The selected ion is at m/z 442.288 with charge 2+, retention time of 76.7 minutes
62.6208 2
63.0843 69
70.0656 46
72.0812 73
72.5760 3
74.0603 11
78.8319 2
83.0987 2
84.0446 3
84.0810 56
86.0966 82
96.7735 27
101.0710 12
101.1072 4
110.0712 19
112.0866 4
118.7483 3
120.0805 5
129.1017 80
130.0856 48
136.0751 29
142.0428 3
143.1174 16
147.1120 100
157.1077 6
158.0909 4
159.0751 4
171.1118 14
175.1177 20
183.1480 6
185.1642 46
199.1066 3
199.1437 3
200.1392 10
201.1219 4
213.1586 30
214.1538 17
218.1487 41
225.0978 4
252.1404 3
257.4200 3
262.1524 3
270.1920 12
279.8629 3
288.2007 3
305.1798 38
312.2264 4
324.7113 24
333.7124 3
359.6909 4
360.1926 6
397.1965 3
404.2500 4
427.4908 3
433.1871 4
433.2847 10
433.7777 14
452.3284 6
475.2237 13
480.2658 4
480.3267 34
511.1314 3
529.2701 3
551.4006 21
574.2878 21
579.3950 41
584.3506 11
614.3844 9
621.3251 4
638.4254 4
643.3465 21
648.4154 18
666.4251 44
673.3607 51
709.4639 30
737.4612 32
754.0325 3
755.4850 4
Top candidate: RLPIVSAK
Match probability: 0.50
Close rivals: RIPIVSAK [0.50]
I/L variants: identical fragment masses.
Observed mass: 882.561 Da
Peak assignments (top candidate): y1 (147.11), imm L/I (86.10), y1-H2O (129.10), imm V (72.08), imm K-NH3 (84.08), y1-NH3 (130.09), imm P (70.07), int(IV-CO) (185.16), b6 (666.43), b5 (579.40), y2 (218.15), y3 (305.18), b4 (480.33), b7 (737.46), y7-H2O (709.46), int(IV) (213.16), b6-H2O++ (324.71), a5 (551.40), b6-H2O (648.42), parent-NH3++ (433.78), b2 (270.19), parent-H2O++ (433.28), y2-H2O (200.14), y6 (614.38), a4 (452.33), y2-NH3 (201.12), imm R-NH3 (112.09), imm K (101.11), y4 (404.25), int(SA) (159.08), b6++ (333.71)

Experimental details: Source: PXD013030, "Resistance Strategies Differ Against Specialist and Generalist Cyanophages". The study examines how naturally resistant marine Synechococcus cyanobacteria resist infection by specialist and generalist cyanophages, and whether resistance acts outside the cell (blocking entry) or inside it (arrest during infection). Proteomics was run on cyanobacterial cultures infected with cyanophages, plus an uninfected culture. Recorded for this sample: organism: Synechococcus; treatment: cyanophage infection. Peptides were produced with trypsin as the protease. Acquisition details: instrument Q Exactive, fragmentation HCD.